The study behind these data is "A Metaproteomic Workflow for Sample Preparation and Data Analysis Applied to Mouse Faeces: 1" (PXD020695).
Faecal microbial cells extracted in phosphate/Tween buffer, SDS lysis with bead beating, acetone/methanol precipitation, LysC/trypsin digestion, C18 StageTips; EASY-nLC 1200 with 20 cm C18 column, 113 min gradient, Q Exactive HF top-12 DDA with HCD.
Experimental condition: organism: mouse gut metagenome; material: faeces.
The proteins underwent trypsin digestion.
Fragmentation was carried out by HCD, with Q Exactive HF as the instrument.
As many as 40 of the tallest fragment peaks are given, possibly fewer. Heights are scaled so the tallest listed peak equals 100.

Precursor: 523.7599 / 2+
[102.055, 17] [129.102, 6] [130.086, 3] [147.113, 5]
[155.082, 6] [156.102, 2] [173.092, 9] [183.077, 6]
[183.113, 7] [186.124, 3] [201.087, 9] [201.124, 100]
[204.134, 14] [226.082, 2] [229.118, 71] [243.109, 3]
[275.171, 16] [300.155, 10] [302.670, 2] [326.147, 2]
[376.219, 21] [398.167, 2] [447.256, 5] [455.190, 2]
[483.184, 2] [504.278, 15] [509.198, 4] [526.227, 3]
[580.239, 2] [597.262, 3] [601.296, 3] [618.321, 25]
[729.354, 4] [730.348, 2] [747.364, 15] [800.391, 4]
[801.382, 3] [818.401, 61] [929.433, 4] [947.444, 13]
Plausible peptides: no reliable match